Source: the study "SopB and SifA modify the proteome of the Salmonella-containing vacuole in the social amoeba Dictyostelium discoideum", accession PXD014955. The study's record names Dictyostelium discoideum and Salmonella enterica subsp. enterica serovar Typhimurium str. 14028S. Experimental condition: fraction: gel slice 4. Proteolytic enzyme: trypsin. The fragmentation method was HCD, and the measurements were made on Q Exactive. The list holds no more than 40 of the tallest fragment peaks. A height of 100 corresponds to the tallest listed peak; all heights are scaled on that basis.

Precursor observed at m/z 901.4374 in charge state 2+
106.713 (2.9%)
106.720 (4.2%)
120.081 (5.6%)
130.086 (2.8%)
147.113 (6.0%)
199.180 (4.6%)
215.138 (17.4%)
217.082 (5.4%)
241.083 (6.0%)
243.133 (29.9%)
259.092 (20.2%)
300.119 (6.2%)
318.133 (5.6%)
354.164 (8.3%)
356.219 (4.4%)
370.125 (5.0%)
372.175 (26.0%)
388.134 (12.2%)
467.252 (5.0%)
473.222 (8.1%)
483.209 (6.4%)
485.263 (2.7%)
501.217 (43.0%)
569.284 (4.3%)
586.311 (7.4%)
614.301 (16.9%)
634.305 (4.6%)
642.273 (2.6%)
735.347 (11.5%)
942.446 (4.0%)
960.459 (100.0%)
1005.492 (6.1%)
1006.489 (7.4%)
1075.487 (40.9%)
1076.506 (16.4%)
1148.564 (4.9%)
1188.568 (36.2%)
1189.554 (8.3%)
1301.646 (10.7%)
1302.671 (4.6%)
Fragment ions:
130.086 y1-17
147.113 y1
215.138 a2
241.083 int EE-18
243.133 b2
259.092 int EE
354.164 b3-18
356.219 int EII
370.125 int EEE-18
372.175 b3
388.134 int EEE
473.222 a4
483.209 b4-18
501.217 b4
614.301 b5
634.305 y6
642.273 int PQTGEE
735.347 y7
942.446 y9-18
960.459 y9
1075.487 y10
1188.568 y11
1301.646 y12
Top hit: IEEEIIDPQTGEETAK
Estimated probability: 0.99
PTMs: none
Monoisotopic mass: 1800.8629 Da
Mass error: -1.5 ppm
Explained intensity: 81%
Backbone bonds with an ion: 9 of 15
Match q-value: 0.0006
Protein: Vacuolar proton translocating ATPase 100 kDa subunit (vatM, Q54E04)
Location: 216-231
Residues whose order the peaks leave open: I1-E2, P8-Q9, G11-A15